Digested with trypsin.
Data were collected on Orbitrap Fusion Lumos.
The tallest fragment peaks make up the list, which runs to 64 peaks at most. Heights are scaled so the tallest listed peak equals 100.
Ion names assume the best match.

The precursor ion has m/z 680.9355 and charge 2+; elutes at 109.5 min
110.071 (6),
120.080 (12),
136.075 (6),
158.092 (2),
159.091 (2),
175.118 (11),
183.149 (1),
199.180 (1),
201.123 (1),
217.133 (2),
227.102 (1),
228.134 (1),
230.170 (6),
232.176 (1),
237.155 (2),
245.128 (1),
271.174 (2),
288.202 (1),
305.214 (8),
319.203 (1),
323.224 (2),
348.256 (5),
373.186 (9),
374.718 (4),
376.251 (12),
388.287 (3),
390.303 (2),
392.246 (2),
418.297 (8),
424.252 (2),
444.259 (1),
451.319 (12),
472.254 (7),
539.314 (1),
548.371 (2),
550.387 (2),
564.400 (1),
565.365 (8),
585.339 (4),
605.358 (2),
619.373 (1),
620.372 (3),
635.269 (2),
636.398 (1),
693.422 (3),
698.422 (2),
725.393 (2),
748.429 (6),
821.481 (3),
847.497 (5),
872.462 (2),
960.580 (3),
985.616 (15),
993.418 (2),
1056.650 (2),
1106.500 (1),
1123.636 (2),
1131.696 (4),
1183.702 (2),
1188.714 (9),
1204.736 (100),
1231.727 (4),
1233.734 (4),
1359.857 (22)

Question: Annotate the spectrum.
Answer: 175.118 y1 +R | 288.202 y2 +L | 985.616 y8 | 376.251 b1 +[TMTpro]-A | 620.372 b3 +PF | 748.429 b4 +Q | 847.497 b5 +V | 960.580 b6 +I | 158.092 y1-NH3 | 271.174 y2-NH3 | 348.256 a1 | 373.186 internal-PFQ | 472.254 internal-PFQV | 585.339 internal-PFQVI | 698.422 internal-PFQVIL | 120.080 F immonium | 305.214 intact tag

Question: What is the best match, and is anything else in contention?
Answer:
  [TMTpro]-APFQVILLR [almost certain, 99%]

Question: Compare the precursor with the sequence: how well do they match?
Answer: theoretical_mz=680.9354; error=+0.1 ppm.

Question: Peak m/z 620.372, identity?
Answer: The peak at m/z 620.372 comes from b3, that is, the first 3 residues (APF), charge 1+.

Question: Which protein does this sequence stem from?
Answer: Transmembrane protein 201 (Tmem201, A2A8U2), residues 211 to 219.